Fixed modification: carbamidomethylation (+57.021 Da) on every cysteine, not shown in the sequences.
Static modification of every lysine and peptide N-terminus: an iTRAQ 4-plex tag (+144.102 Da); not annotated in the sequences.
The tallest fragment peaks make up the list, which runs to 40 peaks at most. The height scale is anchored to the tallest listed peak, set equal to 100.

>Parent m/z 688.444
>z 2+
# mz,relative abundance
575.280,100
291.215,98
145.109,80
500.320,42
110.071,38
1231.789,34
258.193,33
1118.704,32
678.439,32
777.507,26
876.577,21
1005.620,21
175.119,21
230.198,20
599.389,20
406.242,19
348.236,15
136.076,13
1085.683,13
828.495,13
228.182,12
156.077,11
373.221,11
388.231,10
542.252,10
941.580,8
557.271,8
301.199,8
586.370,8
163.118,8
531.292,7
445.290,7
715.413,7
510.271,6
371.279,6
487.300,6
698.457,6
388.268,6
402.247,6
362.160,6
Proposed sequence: ILEVVKDK (confidence 99%)
Mods: only the fixed ones
Bonds covered: 7 of 7
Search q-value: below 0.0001
Protein match: Cytochrome c oxidase subunit 5A, mitochondrial (Cox5a, P12787)
Protein's organism: Mus musculus
Precursor neutral mass: 1374.873 Da
Order taken from the database: none
Assignments: 291.215 y1; 145.109 intact tag; 500.320 b3; 258.193 b1; 1118.704 y7; 678.439 y3; 777.507 y4; 876.577 y5; 1005.620 y6; 230.198 a1; 599.389 b4; 406.242 y2; 1085.683 b7; 388.231 y2-H2O; 586.370 int(VVKD); 371.279 b2; 487.300 int(VKD); 698.457 b5

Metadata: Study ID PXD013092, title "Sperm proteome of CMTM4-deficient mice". Organism: Mus musculus. Sample conditions: material: sperm; itraq mix: Cmtm4 knockout and wild type. Proteins were subjected to digestion with trypsin. Mass spectrometer used: Q Exactive.